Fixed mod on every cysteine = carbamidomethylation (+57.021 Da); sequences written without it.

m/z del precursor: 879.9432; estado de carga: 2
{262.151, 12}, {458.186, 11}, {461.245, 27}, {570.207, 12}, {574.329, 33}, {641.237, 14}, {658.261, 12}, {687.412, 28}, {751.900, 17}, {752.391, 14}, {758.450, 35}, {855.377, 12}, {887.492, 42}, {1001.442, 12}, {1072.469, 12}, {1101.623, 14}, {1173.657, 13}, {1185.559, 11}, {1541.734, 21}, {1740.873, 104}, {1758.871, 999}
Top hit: QEAEEAK(+86.04)EALLQASR (confidence 90%)
Modified residues: hydroxyisobutyrylation on K7 | Monoisotopic mass: 1757.8796 Da | Matched intensity: 88% | Neutral mass: 1757.872 Da
Marked peaks:
{262.151, 12} (y2), {458.186, 11} (b4), {461.245, 27} (y4), {570.207, 12} (b5-NH3), {574.329, 33} (y5), {641.237, 14} (b6-NH3), {658.261, 12} (b6), {687.412, 28} (y6), {751.900, 17} (?), {752.391, 14} (?), {758.450, 35} (y7), {855.377, 12} (b7-NH3), {887.492, 42} (y8), {1001.442, 12} (b8), {1072.469, 12} (b9), {1101.623, 14} (y9), {1173.657, 13} (?), {1185.559, 11} (b10), {1541.734, 21} (?), {1740.873, 104} (?), {1758.871, 999} (parent)

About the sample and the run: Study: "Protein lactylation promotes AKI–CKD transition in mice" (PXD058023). The sample analysed here came from Mus musculus. Experimental condition: material: kidney. Digestion enzyme: trypsin. Run on timsTOF Pro. Note that fragments of known charge are reported as if singly charged.